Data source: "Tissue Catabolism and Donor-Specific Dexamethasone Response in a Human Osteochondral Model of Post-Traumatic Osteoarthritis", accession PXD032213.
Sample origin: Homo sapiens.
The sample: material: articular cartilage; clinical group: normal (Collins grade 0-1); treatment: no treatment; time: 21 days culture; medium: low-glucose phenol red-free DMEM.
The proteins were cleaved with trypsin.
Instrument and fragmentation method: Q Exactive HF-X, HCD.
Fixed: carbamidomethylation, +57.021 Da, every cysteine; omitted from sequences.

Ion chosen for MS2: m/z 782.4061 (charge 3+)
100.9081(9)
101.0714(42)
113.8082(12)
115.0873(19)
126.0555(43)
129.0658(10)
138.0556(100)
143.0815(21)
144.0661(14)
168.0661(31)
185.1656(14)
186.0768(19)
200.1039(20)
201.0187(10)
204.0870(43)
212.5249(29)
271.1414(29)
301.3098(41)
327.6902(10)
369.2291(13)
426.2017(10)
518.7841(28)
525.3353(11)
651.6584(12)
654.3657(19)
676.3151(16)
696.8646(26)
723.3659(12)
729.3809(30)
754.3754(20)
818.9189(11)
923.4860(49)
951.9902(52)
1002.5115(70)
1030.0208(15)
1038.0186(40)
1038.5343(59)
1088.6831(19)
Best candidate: AAQATGPLQDNELPGLDERPPR, 99%
Modified residues: none
Calculated mass: 2344.1771 Da
Mass error: +8.2 ppm
Backbone bonds with an ion: 11 of 21
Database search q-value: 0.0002
Protein's organism: Homo sapiens
Precursor neutral mass: 2344.196 Da
Stretches of unproven order: P7-Q9, N11-L13, P14-D17, P20-R22
Peak assignments:
  1002.51 y18++
  951.99 y17++
  923.49 y16++
  101.07 imm. Q
  1038.02 y19++
  271.14 b3
  518.78 y9++
  696.86 y12++
  143.08 b2
  200.10 internal AQ
  754.38 y13++
  654.37 y5
  115.09 a2
  369.23 y3
  525.34 y4
  327.69 y5++
  426.20 b5-NH3